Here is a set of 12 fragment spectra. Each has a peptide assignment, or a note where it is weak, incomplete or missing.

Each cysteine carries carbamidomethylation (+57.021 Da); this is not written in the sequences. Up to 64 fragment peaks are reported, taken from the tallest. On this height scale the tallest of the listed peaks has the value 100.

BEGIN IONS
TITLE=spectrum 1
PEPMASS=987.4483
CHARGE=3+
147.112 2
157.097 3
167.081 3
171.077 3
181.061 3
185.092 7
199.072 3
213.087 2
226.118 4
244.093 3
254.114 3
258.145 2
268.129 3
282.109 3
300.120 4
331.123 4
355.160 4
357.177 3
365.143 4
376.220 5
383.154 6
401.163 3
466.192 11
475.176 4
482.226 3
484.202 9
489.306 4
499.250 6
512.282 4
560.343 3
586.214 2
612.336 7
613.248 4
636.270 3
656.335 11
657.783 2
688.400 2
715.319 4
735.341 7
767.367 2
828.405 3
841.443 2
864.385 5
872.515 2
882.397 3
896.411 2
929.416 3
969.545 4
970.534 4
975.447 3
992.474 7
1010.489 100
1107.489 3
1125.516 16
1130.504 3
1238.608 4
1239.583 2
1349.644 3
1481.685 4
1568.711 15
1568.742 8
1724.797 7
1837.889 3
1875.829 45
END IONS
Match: ESTTTESGSNEIGVSDQLDPQEGSHVEK - 90%
Precursor neutral mass: 2959.323 Da
Order not fixed by the main ion series: E1-E11, G13-V14, D16-Q17, P20-E22, G23-S24, H25-E27
Annotated peaks: 147.112 = y1, 157.097 = internal GV, 185.092 = internal DP-CO, 199.072 = b2-H2O, 213.087 = internal DP, 226.118 = internal PQ, 244.093 = internal NE, 258.145 = y2-H2O, 300.120 = b3-H2O, 331.123 = internal SNE, 355.160 = internal PQE, 357.177 = internal NEI, 401.163 = b4-H2O, 512.282 = y4, 636.270 = internal PQEGSH, 656.335 = y6, 767.367 = y7-H2O, 896.411 = y8-NH3, 992.474 = y9-H2O, 1010.489 = y9, 1125.516 = y10, 1238.608 = y11, 1349.644 = y12-NH3, 1481.685 = y13, 1568.711 = y14, 1724.797 = y16, 1837.889 = y17

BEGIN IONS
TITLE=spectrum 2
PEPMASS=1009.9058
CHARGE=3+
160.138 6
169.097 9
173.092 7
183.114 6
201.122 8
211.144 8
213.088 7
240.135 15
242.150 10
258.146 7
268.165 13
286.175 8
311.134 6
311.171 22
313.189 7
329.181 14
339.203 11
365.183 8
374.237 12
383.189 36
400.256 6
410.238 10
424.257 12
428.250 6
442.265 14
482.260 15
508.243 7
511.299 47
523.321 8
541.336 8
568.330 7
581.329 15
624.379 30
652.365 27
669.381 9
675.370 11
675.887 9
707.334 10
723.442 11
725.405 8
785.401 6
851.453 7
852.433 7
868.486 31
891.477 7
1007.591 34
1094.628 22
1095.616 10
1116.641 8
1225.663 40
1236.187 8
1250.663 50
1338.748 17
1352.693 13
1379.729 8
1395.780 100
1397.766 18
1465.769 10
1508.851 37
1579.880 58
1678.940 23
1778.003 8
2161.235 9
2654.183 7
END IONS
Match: VGVTALQQAPAVDVVAIGLMSGQVVIHNIK - 98%
Taxon: Cricetulus griseus
Precursor neutral mass: 3026.696 Da
Order not fixed by the main ion series: V1-A5, Q8-A9, P10-D13, G22-V24, N28-K30
Annotated peaks: 169.097 = internal AP, 173.092 = internal TA, 201.122 = internal VT, 242.150 = internal LQ, 268.165 = internal PAV, 286.175 = internal TAL, 329.181 = internal GVTA, 339.203 = b4-H2O, 374.237 = y3, 383.189 = internal PAVD, 410.238 = b5-H2O, 428.250 = b5, 482.260 = internal PAVDV, 511.299 = y4, 523.321 = b6-H2O, 541.336 = b6, 581.329 = internal PAVDVV, 624.379 = y5, 652.365 = b7-NH3, 669.381 = b7, 723.442 = y6, 851.453 = b9-NH3, 868.486 = b9, 1007.591 = y9, 1094.628 = y10, 1225.663 = y11, 1250.663 = b13, 1338.748 = y12, 1395.780 = y13, 1508.851 = y14, 1579.880 = y15, 1678.940 = y16, 1778.003 = y17

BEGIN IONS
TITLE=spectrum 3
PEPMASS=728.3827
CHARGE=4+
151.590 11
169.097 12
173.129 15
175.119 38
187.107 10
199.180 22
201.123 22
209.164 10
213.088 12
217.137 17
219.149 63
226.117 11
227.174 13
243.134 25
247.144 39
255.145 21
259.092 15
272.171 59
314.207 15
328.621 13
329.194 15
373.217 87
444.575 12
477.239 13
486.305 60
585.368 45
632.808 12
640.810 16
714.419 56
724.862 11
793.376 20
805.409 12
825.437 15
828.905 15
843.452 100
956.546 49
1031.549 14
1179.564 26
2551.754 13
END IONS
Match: VFETPQEIHTVSSEAVSLLEEVITPR - 90%
Taxon: Cricetulus griseus
Precursor neutral mass: 2909.502 Da
Order not fixed by the main ion series: V1-F2, E3-T4, P5-L18
Annotated peaks: 169.097 = internal VS-H2O, 173.129 = internal TV-CO, 175.119 = y1, 187.107 = internal VS, 199.180 = internal LL-CO, 201.123 = internal TV, 219.149 = a2, 226.117 = internal PQ, 227.174 = internal LL, 243.134 = internal EI, 247.144 = b2, 255.145 = y2-NH3, 259.092 = internal EE, 272.171 = y2, 314.207 = internal SLL, 373.217 = y3, 477.239 = b4, 486.305 = y4, 585.368 = y5, 632.808 = b11-NH3 2+, 714.419 = y6, 825.437 = y7-H2O, 843.452 = y7, 956.546 = y8, 1031.549 = y19-H2O 2+

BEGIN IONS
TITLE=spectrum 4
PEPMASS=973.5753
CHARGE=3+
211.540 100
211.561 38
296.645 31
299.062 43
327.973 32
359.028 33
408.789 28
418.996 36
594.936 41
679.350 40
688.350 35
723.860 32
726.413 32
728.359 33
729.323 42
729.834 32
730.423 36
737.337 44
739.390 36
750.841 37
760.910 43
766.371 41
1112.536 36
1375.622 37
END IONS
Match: ISTMGLYIGISVSVVLLLLTGILLTISE - 60%
Precursor neutral mass: 2917.704 Da
Annotated peaks: 766.371 = b7

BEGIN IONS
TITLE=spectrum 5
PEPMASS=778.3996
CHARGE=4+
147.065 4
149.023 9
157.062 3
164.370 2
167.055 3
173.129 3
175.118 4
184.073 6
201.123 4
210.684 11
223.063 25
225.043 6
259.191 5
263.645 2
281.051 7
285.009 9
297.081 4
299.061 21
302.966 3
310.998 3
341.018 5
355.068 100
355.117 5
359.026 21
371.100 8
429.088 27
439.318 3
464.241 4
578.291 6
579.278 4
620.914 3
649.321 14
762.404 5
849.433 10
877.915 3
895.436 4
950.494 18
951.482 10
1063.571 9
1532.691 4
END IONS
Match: LDKFAAEHTVFASNTSSLQITSIANSTTR - 90%
Precursor neutral mass: 3109.569 Da
Order not fixed by the main ion series: L1-Q19, S26-T28
Annotated peaks: 175.118 = y1, 201.123 = a2, 464.241 = y4, 578.291 = y5, 649.321 = y6, 762.404 = y7, 849.433 = y8, 895.436 = b8-NH3, 950.494 = y9, 951.482 = b18-H2O 2+, 1063.571 = y10

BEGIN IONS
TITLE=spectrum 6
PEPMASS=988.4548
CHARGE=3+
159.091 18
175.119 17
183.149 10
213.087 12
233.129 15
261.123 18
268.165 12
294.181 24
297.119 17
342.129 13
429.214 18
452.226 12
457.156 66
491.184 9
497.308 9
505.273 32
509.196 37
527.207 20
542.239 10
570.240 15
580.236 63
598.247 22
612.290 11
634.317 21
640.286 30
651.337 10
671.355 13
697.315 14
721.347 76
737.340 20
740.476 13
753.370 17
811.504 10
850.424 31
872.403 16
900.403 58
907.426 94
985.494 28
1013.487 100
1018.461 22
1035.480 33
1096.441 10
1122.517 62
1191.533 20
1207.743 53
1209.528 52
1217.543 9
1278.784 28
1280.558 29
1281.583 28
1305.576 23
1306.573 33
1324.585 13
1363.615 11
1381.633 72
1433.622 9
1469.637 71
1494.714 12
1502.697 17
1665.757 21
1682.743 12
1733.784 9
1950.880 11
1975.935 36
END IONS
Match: YPLGMSGGHIPDEDITASSQWSESTAAR - 90%
Precursor neutral mass: 2962.343 Da
Order not fixed by the main ion series: Y1-P2, L3-H9, P11-D14, T16-S18, S24-A27
Annotated peaks: 159.091 = W immonium, 175.119 = y1, 213.087 = internal PD, 233.129 = a2, 261.123 = b2, 268.165 = internal PLG, 342.129 = internal PDE, 457.156 = internal PDED, 505.273 = y5, 570.240 = internal PDEDI, 634.317 = y6, 721.347 = y7, 872.403 = a9, 900.403 = b9, 907.426 = y8, 985.494 = a10, 1013.487 = b10, 1018.461 = y9-NH3, 1035.480 = y9, 1122.517 = y10, 1191.533 = y11-H2O, 1363.615 = y13-H2O, 1381.633 = y13, 1469.637 = b14, 1494.714 = y14, 1665.757 = b16-H2O, 1950.880 = y18

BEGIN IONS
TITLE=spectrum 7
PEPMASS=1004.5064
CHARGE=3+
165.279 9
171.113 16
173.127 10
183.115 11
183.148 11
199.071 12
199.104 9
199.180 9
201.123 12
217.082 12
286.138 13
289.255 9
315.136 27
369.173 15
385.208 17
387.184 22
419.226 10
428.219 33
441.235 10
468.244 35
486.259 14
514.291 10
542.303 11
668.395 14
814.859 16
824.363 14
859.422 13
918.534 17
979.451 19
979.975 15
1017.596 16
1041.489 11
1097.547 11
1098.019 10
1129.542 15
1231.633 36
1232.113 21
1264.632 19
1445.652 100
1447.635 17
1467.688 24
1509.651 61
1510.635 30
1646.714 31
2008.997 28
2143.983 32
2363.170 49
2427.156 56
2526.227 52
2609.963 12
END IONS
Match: GLDTVVGLLADVVLHPCLTDEEIEM(+15.99)TR - 90%
Precursor neutral mass: 3010.497 Da
Order not fixed by the main ion series: G1-L2, G7-L9, A10-L14, P16-R27
Annotated peaks: 171.113 = b2, 286.138 = b3, 369.173 = b4-H2O, 385.208 = internal ADVV, 387.184 = b4, 468.244 = b5-H2O, 486.259 = b5, 814.859 = y13-H2O 2+, 1445.652 = y12-CH4SO, 1509.651 = y12, 1646.714 = y13, 2143.983 = y18, 2363.170 = y21-CH4SO, 2427.156 = y21, 2526.227 = y22

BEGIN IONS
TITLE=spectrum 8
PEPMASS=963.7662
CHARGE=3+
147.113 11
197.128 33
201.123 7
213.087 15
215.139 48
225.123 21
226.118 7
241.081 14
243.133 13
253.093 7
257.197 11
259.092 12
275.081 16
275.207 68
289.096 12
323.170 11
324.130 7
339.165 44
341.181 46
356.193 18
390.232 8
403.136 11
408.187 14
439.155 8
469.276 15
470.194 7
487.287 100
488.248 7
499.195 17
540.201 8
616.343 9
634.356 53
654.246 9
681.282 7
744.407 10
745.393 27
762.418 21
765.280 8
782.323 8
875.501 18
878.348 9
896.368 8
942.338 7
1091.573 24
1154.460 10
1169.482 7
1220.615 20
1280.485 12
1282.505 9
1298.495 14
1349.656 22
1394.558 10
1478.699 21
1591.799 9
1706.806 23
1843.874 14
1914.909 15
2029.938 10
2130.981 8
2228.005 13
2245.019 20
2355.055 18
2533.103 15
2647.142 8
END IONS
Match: ELNCQNTDAHDLEEEESIQFPDKK - 99%
Precursor neutral mass: 2888.277 Da
Order not fixed by the main ion series: E1-L2, C4-Q5, E16-S17
Annotated peaks: 147.113 = y1, 201.123 = internal SI, 213.087 = internal PD, 215.139 = a2, 225.123 = b2-H2O, 241.081 = internal EE-H2O, 243.133 = b2, 253.093 = internal HD, 257.197 = y2-H2O, 259.092 = internal EE, 275.081 = internal NC, 275.207 = y2, 289.096 = internal CQ, 324.130 = internal DAH, 339.165 = b3-H2O, 341.181 = internal PDK, 390.232 = y3, 403.136 = internal NCQ, 439.155 = internal DAHD, 469.276 = y4-H2O, 487.287 = y4, 488.248 = internal FPDK, 499.195 = b4-H2O, 616.343 = y5-H2O, 634.356 = y5, 744.407 = y6-H2O, 745.393 = y6-NH3, 762.418 = y6, 875.501 = y7, 1091.573 = y9, 1220.615 = y10, 1280.485 = b11-H2O, 1298.495 = b11, 1349.656 = y11, 1394.558 = b12-NH3, 1478.699 = y12, 1591.799 = y13, 1706.806 = y14, 1843.874 = y15, 1914.909 = y16, 2029.938 = y17, 2130.981 = y18, 2228.005 = y19-NH3, 2245.019 = y19, 2355.055 = y20-H2O, 2533.103 = y21, 2647.142 = y22

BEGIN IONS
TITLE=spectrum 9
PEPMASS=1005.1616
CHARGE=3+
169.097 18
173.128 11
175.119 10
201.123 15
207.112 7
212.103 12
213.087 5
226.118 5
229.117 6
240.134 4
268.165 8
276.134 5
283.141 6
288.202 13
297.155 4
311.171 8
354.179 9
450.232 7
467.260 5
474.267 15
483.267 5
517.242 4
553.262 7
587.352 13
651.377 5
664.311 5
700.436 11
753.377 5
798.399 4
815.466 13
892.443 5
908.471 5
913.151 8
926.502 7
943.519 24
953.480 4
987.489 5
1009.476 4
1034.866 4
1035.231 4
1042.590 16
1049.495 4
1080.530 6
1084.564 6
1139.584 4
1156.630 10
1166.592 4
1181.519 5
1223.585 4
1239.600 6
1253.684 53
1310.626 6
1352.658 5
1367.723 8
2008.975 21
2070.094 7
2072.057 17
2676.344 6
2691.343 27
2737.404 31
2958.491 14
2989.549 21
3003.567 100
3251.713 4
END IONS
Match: SFPDTGSLNLDLEEQNPNVQDILGELR - 90%
Precursor neutral mass: 3012.463 Da
Order not fixed by the main ion series: S1-Q15, G24-E25
Annotated peaks: 175.119 = y1, 207.112 = a2, 288.202 = y2, 311.171 = internal PNV, 474.267 = y4, 587.352 = y5, 700.436 = y6, 815.466 = y7, 926.502 = y8-NH3, 943.519 = y8, 1042.590 = y9, 1156.630 = y10, 1253.684 = y11, 1367.723 = y12

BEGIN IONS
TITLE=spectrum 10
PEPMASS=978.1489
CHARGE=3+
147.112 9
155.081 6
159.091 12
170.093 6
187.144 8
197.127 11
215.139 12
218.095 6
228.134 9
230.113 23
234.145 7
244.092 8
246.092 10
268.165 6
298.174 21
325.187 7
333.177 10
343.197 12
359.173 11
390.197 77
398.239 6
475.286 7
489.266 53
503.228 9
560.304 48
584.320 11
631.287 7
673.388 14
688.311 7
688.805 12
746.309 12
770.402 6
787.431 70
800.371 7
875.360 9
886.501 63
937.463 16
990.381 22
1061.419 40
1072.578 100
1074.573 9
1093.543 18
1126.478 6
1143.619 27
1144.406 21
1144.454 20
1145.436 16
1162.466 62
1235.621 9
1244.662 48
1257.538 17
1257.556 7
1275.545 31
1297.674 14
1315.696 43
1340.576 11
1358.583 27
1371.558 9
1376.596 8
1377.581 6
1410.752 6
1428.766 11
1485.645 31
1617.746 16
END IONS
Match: KMQDQDEDATLTQLATAWVNLAVGGEK - 99%
Precursor neutral mass: 2931.425 Da
Order not fixed by the main ion series: K1-D4, Q13-L14, G25-E26
Annotated peaks: 147.112 = y1, 159.091 = W immonium, 187.144 = internal TL-CO, 197.127 = internal TL-H2O, 215.139 = internal TL, 228.134 = internal NL, 230.113 = internal TQ, 244.092 = internal QD, 325.187 = internal LTQ-H2O, 333.177 = y3, 343.197 = internal LTQ, 359.173 = internal TAW, 390.197 = y4, 398.239 = internal VNLA, 489.266 = y5, 503.228 = b4, 560.304 = y6, 631.287 = b5, 673.388 = y7, 688.805 = b12 2+, 746.309 = b6, 770.402 = y8-NH3, 787.431 = y8, 800.371 = b14-H2O 2+, 875.360 = b7, 886.501 = y9, 990.381 = b8, 1061.419 = b9, 1072.578 = y10, 1143.619 = y11, 1144.454 = b10-H2O, 1145.436 = b10-NH3, 1162.466 = b10, 1244.662 = y12, 1257.538 = b11-H2O, 1275.545 = b11, 1315.696 = y13, 1358.583 = b12-H2O, 1376.596 = b12, 1617.746 = b14

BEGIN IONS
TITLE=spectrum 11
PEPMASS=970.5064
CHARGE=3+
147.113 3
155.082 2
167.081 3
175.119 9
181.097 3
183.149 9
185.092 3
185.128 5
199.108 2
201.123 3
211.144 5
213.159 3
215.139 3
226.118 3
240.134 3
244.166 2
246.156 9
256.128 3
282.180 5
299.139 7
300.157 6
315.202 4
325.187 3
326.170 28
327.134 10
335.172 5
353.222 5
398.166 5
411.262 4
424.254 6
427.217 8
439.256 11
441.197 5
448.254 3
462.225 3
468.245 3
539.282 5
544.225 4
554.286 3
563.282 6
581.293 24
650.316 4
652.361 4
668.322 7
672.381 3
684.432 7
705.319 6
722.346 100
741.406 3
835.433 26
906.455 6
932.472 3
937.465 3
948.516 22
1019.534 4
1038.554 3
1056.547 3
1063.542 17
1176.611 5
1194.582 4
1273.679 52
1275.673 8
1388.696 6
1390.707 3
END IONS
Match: LAASVLDALDSPGPTLDPLDLLPYSEAR - 90%
Taxon: Cricetulus griseus
Precursor neutral mass: 2908.497 Da
Order not fixed by the main ion series: L1-A2, A3-A8, L9-S11, P12-L16, P23-Y24, S25-E26
Annotated peaks: 155.082 = internal PG, 167.081 = internal SP-H2O, 175.119 = y1, 181.097 = internal PT-H2O, 183.149 = internal PL-CO, 185.092 = internal SP, 185.128 = b2, 199.108 = internal PT, 211.144 = internal PL, 213.159 = internal VL, 215.139 = internal TL, 246.156 = y2, 256.128 = internal GPT, 300.157 = internal LDA, 325.187 = b4-H2O, 326.170 = internal LDP, 424.254 = b5-H2O, 427.217 = internal PTLD, 439.256 = internal LDPL, 441.197 = internal DPLD, 462.225 = y4, 581.293 = internal PGPTLD, 652.361 = b7-H2O, 705.319 = y6-NH3, 722.346 = y6, 741.406 = b8, 835.433 = y7, 948.516 = y8, 1038.554 = b11-H2O, 1056.547 = b11, 1063.542 = y9, 1176.611 = y10, 1273.679 = y11, 1388.696 = y12, 1390.707 = b15-H2O

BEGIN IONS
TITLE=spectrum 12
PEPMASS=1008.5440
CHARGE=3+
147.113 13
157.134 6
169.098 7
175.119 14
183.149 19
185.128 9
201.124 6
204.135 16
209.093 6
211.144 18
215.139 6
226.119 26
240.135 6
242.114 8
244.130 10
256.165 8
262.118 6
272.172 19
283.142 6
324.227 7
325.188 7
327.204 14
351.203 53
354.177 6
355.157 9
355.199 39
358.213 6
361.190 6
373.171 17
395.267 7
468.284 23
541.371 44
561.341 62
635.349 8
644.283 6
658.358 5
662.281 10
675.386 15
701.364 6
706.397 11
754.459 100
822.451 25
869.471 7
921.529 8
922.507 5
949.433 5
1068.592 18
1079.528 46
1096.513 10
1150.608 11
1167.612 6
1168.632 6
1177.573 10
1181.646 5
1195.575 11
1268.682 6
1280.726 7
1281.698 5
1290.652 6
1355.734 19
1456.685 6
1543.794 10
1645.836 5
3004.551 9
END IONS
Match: ALALEHALCLTGDGLAHLQAVDPQQLLR - 90%
Precursor neutral mass: 3022.610 Da
Order not fixed by the main ion series: A1-L2, L4-H6, L8-H17, L18-V21, P23-L27
Annotated peaks: 157.134 = a2, 175.119 = y1, 185.128 = b2, 256.165 = b3, 635.349 = b6, 706.397 = b7, 754.459 = y6, 869.471 = y7, 1150.608 = y10-NH3, 1280.726 = y11

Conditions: The sample derives from Cricetulus griseus. Membrane fractions solubilised with amphipol A8-35, reduced with DTT, alkylated with iodoacetamide, trypsin digested; label-free nano LC-MS/MS (uPAC column, Ultimate 3000) on a Q Exactive HF, HCD fragmentation, processed with MaxQuant. The peptides come from proteins digested with trypsin. Spectrometer: Q Exactive HF. Charge deconvolution was applied to those fragments whose charge was readable.